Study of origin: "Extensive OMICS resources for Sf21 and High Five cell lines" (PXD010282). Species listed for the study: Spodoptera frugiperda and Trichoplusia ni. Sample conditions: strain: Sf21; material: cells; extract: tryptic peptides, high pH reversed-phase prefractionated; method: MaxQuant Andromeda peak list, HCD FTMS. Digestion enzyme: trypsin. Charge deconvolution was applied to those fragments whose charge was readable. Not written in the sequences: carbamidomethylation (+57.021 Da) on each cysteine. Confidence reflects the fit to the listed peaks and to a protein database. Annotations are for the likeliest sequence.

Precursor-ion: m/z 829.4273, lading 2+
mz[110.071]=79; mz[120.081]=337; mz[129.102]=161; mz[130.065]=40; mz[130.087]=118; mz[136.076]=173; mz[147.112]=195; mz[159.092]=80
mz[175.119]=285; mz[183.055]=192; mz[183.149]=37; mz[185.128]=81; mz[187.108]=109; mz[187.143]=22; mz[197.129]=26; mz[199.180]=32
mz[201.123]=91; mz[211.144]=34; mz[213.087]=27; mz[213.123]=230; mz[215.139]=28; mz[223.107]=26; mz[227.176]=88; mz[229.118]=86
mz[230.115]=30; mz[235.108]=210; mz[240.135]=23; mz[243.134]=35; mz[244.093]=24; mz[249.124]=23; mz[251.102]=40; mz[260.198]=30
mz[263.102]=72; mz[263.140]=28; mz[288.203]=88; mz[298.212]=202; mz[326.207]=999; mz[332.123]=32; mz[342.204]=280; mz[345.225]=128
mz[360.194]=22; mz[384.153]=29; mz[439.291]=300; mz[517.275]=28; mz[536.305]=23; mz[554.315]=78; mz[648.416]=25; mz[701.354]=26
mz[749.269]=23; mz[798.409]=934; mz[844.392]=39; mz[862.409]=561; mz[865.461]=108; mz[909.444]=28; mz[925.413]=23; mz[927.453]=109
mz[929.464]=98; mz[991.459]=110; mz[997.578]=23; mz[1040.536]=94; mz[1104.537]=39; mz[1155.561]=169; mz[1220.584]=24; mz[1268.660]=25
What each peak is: 175.119 (y1) | 345.225 (y3) | 862.409 (y8) | 991.459 (y9) | 1104.537 (y10) | 213.123 (b2) | 326.207 (b3) | 439.291 (b4) | 554.315 (b5) | 701.354 (y7-CH4SO) | 798.409 (y8-CH4SO) | 844.392 (y8-H2O) | 927.453 (y9-CH4SO) | 1040.536 (y10-CH4SO) | 1155.561 (y11-CH4SO) | 536.305 (b5-H2O) | 185.128 (a2) | 298.212 (a3) | 342.204 (internal LLD)
Candidate: (fo)-AILLDLEPGTM(ox)DAVR [0.65]; or (fo)-AILLDLEP(ox)GTMDAVR [0.25]
Observed mass: 1656.840 Da